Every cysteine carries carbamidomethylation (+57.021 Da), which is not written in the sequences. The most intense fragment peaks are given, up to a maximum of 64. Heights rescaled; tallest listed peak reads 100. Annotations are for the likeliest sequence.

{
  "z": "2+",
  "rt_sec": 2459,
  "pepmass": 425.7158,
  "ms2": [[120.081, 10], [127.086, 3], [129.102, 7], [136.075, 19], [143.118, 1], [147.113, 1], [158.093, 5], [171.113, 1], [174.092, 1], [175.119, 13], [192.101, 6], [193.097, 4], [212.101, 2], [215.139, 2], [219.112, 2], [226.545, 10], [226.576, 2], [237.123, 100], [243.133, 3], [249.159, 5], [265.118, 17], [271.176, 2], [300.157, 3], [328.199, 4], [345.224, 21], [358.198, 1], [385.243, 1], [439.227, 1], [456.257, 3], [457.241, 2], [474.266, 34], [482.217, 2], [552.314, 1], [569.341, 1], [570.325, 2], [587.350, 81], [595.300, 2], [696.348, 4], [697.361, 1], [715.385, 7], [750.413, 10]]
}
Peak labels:
imm(F)	120.081
a2	127.086
y1-NH3	158.093
y1	175.119
y3	482.217
y4	595.300
y5	696.348
Peptide matches:
#1 GPTICFR (highly likely)
Elemental formula: C37H59N11O10S; Monoisotopic mass: 849.4167 Da; Precursor mass error: +0.4 ppm; Cleavages seen: 4 of 6; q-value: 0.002; Organism: Fervidobacterium pennivorans; Observed mass: 849.417 Da
Another precursor seems to contribute: TYIEGLR (2+), giving b2 265.118, y3 345.224, y4 474.266, y5 587.350, y6 750.413

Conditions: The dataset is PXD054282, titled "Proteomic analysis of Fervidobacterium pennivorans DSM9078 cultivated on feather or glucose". organism=Fervidobacterium pennivorans DSM 9078. Experimental condition: strain: DSM 9078; genome: CP003260. Proteolysis was carried out with trypsin. Spectra from Orbitrap Exploris 480.